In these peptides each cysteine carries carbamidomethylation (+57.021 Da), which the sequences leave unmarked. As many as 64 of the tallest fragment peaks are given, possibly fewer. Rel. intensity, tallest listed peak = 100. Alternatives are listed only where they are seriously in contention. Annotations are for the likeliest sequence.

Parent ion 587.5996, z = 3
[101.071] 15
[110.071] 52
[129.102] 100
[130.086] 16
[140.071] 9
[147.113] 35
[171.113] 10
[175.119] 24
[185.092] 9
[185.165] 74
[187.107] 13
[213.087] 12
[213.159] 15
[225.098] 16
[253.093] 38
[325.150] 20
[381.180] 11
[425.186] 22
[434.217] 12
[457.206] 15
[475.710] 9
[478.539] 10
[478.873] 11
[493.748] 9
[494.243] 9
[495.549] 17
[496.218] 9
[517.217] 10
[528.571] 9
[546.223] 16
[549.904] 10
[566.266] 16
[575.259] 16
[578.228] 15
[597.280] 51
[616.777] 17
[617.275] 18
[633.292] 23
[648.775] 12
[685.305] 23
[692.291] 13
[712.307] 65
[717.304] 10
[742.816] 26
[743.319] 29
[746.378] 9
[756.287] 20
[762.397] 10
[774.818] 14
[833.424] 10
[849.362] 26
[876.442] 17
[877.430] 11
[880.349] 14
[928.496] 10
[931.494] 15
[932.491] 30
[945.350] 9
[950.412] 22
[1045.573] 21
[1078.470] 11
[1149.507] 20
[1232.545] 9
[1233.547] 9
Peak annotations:
  175.12 y1+ +R
  434.22 y3+ +VC
  597.28 y4+ +Y
  712.31 y5+ +D
  849.36 y6+ +H
  425.19 y6++
  950.41 y7+ +T
  475.71 y7++
  1078.47 y8+ +Q
  1149.51 y9+ +A
  575.26 y9++
  648.78 y10++ +M[Oxidation]
  717.30 y11++ +H
  478.54 y11+++
  774.82 y12++ +D
  549.90 y13+++ +V
  213.16 b2+ +IV
  1232.55 y10-CH4SO+
  616.78 y10-CH4SO++
  685.31 y11-CH4SO++
  742.82 y12-CH4SO++
  185.17 a2+
  566.27 p-CH4SO+++
  101.07 imm(Q)
  110.07 imm(H)
  478.87 y11+++ isotope
  617.28 y10-CH4SO++ isotope
  743.32 y12-CH4SO++ isotope
  1233.55 y10-CH4SO+ isotope
Best match: IVDHM[Oxidation]AQTHDYVCR, probability 99%
PTMs: oxidation on M5
Chemical formula: C73H113N23O24S2
Theoretical neutral mass: 1759.7770 Da
Neutral mass: 1759.777 Da

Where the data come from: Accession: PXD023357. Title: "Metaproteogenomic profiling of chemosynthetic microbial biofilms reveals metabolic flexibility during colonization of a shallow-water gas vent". Sample details: organism: microbial mat metagenome (Epsilon- and Gammaproteobacteria); material: filamentous microbial biofilm; setting: shallow-water marine gas vent, about 3 m depth; extract: total protein, Laemmli buffer and urea, in-gel trypsin digest; method: label-free nanoLC-MS/MS, C18, Q Exactive HF, data-dependent acquisition. Peptides were produced with trypsin as the protease.